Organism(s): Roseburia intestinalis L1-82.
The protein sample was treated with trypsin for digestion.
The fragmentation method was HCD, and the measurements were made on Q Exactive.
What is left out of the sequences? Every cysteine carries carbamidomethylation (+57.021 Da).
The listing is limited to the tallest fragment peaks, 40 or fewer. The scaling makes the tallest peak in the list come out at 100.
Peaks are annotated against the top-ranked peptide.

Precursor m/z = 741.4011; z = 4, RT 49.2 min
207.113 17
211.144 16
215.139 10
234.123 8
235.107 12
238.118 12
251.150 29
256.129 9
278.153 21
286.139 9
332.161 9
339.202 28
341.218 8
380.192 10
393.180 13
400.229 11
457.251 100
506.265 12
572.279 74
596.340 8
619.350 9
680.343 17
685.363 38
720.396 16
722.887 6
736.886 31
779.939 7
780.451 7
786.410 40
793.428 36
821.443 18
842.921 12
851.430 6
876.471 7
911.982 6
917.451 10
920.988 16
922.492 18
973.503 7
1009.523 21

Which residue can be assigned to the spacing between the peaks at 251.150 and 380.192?
The residue matching the gap of 129.042 is glutamate (E), residue mass 129.043.

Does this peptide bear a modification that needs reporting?
Negative.

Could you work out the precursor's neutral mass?
Result 2961.575 Da; calc: (m/z − 1.00728) × 4.

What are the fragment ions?
278.153 is y2 +MK, 393.180 is y3 +D, 506.265 is y4 +L, 619.350 is y5 +L, 720.396 is y6 +T, 821.443 is y7 +T, 1009.523 is y9 +ST, 251.150 is b2 +LH, 380.192 is b3 +E, 922.492 is b8, 680.343 is b11++ +HWN, 736.886 is b12++ +L, 793.428 is b13++ +L, 920.988 is b16++ +PSA, 876.471 is b15-H2O++, 911.982 is b16-H2O++, 238.118 is int(PSA-H2O), 256.129 is int(PSA), 341.218 is int(NLL)

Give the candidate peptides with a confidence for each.
LHESKDLVHWNLLPSALSTTTLLDMK (prob. 0.99)
Looks chimeric with: YAPIQSGIMVTIHAYTGDQMTLDGPQR, 4+, precursor 741.62. Ions: 235.107 is b2, 332.161 is b3, 400.229 is y3, 457.251 is y4, 572.279 is y5, 685.363 is y6, 786.410 is y7, 917.451 is y8